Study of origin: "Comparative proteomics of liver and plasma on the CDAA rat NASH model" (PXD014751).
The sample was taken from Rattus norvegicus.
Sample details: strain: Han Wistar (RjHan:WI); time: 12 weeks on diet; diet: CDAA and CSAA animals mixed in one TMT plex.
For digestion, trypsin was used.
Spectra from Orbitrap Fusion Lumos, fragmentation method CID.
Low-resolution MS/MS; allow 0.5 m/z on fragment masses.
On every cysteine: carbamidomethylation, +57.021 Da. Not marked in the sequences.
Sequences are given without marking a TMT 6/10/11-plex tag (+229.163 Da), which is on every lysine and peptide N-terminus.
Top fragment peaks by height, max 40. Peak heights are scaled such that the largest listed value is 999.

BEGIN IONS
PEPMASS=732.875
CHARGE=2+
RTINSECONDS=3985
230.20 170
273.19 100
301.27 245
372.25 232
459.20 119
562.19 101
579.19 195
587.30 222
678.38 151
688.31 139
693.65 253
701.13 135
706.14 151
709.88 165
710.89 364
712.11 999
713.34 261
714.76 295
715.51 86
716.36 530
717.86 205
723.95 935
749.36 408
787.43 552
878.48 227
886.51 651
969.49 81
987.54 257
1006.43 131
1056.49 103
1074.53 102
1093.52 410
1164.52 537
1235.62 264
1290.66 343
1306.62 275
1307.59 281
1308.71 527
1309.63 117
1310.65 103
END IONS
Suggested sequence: AASQEAVTSSER
Probability: 99%
Next best: none in contention
Molecular formula: C56[13C]4H102N17[15N]O24
Calculated mass: 1463.7419 Da
Cleavages seen: 10 of 11
From protein: GPI-anchor transamidase component PIGS (Pigs, Q5XI31)
Species: Rattus norvegicus
Annotated peaks: a1 (273.19); b1 (301.27); b2 (372.25); b3 (459.20); y5-NH3 (562.19); y5 (579.19); b4 (587.30); y6 (678.38); a5 (688.31); b5 (716.36); precursor-H2O^2+ (723.95); y7 (749.36); b6 (787.43); y8 (878.48); b7 (886.51); b8-H2O (969.49); b8 (987.54); y9 (1006.43); b9-H2O (1056.49); b9 (1074.53); y10 (1093.52); y11 (1164.52); b11 (1290.66)